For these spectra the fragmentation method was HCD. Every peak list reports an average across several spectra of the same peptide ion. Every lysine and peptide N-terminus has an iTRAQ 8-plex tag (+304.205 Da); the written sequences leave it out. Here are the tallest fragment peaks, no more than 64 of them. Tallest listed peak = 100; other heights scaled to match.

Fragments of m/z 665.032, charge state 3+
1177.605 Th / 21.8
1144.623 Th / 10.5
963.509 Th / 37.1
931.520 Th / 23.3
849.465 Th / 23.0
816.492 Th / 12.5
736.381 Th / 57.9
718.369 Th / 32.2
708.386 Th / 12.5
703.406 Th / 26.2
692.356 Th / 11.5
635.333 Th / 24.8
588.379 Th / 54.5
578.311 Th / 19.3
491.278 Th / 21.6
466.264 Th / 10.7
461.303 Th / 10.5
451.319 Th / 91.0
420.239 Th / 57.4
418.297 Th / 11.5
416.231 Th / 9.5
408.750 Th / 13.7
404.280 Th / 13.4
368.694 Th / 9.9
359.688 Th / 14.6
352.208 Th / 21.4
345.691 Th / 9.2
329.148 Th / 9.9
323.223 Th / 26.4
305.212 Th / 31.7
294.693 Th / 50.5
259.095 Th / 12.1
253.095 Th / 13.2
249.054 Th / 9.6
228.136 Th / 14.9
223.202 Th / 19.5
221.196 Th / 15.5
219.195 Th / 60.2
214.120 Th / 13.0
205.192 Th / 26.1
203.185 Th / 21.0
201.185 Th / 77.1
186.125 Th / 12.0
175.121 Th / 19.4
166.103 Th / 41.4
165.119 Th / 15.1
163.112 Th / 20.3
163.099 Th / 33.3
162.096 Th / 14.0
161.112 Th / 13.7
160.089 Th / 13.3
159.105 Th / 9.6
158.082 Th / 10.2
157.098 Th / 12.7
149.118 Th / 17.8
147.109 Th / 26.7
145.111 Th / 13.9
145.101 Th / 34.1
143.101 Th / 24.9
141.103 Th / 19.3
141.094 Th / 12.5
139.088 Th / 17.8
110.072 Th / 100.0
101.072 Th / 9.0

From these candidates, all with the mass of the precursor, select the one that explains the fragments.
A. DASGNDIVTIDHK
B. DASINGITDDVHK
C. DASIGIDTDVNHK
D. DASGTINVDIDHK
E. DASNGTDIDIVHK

D. Compare the matched b and y ions: 13 for A, 7 for B, 7 for C, 18 for D and 8 for E.

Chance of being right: 0.99
Peaks accounted for: 110.07 = imm(H), 186.13 = internal-NV-CO, 214.12 = internal-NV, 228.14 = internal-IN, 253.10 = internal-DH, 294.69 = y2++, 305.21 = cleaved tag, 329.15 = internal-NVD, 352.21 = y3++, 408.75 = y4++, 420.24 = b1, 451.32 = y1, 466.26 = y5++, 491.28 = b2, 578.31 = b3, 588.38 = y2, 635.33 = b4, 703.41 = y3, 708.39 = a5, 718.37 = b5-H2O, 736.38 = b5, 816.49 = y4, 849.47 = b6, 931.52 = y5, 963.51 = b7, 1144.62 = y7, 1177.61 = b9